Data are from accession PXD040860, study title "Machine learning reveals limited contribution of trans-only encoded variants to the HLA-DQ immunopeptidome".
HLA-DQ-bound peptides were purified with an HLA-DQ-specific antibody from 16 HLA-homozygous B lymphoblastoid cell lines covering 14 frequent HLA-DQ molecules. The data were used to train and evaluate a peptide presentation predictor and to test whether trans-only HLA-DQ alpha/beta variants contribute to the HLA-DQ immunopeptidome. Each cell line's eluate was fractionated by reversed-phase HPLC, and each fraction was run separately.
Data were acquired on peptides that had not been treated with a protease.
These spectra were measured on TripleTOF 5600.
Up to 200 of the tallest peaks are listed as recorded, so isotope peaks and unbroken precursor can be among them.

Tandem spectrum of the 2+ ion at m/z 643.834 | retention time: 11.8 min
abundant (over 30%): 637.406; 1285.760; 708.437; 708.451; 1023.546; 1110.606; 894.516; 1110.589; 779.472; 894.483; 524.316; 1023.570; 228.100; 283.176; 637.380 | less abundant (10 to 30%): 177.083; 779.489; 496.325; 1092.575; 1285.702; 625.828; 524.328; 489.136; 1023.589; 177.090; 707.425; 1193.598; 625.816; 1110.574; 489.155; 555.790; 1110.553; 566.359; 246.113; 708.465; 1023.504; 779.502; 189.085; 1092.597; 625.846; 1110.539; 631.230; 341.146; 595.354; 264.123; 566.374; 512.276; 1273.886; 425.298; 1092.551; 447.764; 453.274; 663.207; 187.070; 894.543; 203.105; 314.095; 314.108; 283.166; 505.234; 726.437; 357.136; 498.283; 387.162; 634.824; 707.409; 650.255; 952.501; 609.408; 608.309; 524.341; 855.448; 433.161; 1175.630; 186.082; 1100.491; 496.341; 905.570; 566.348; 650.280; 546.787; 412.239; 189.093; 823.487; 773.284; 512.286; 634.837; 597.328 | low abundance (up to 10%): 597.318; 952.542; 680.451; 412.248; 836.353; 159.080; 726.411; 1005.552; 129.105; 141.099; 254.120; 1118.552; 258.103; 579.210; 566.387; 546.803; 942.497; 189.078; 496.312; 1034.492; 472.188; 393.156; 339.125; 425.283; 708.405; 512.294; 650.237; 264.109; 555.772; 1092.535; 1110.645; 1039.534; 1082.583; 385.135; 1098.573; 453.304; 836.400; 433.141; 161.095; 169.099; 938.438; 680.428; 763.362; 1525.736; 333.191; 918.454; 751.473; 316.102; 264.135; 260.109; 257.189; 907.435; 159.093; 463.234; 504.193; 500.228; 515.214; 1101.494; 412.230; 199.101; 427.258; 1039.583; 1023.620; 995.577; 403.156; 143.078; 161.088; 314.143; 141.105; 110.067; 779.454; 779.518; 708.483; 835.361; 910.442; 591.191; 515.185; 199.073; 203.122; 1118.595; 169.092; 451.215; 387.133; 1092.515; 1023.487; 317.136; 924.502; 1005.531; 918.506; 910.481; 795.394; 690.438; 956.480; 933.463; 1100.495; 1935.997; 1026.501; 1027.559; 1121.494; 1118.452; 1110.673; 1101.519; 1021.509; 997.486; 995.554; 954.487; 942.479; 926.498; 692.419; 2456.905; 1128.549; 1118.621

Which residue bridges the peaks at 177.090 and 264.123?
The observed gap, 87.033, agrees with the residue mass of serine (S), 87.032.

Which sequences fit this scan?
APGKGILAADESTG
Posterior probability: 99%

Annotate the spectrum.
a2 141.10; y2-H2O 159.08; b2 169.10; y2 177.09; y3-H2O 246.11; internal AAD 258.10; y3 264.12; internal PGK 283.18; y4 393.16; internal DEST 433.16; b10++ 447.76; internal PGKGI 453.27; a6 496.33; b11++ 512.28; b6 524.32; b12-H2O++ 546.79; b12++ 555.79; internal PGKGIL 566.36; y6 579.21; b13-H2O++ 597.32; y13++ 608.31; a7 609.41; parent-H2O++ 634.82; b7 637.41; y7 650.26; a8 680.45; b8-H2O 690.44; b8 708.44; a9 751.47; y8 763.36; b9 779.47; b10 894.52; y10 933.46; a11 995.55; b11-H2O 1005.55; b11 1023.55; a12 1082.58; b12-H2O 1092.58; y12-NH3 1101.52; b12 1110.57; y12 1118.55; b13-H2O 1193.60

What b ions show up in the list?
b2, b6, b7, b8, b9, b10, b11 and b12.